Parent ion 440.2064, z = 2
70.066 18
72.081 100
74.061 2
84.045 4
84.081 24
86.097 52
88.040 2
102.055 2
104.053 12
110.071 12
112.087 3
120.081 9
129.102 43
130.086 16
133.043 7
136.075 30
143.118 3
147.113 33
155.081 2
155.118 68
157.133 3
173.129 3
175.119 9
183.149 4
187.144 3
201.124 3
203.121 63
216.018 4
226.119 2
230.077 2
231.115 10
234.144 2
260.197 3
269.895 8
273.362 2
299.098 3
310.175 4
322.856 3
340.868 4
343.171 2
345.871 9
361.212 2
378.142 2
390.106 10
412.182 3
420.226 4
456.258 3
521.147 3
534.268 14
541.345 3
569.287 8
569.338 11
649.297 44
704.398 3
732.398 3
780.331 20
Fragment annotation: Imm-V = 72.081, a2 = 203.121, Imm-L/I = 86.097, y5 = 649.297, y1-H2O = 129.102, y1 = 147.113, Imm-K-NH3 = 84.081, y6 = 780.331, y1-NH3 = 130.086, y4 = 534.268, Imm-M = 104.053, b2 = 231.115, int(DNC(cam)) = 390.106, Imm-C(cam) = 133.043, y3 = 420.226, int(MDNC(cam)) = 521.147, y2 = 260.197, int(DN) = 230.077, Imm-D = 88.040
Possible sequences:
* VMDNC(cam)LK (confident)
Elemental formula: C35H62N10O12S2; Calculated monoisotopic mass: 878.3990 Da; Explained intensity: 64%; Backbone bonds with an ion: 6 of 6; Neutral mass: 878.398 Da

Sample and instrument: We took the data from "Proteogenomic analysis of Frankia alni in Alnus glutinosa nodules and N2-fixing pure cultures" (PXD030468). Recorded for this sample: organism: Frankia alni; strain: ACN14a. Protease: trypsin. These spectra were measured on Q Exactive HF.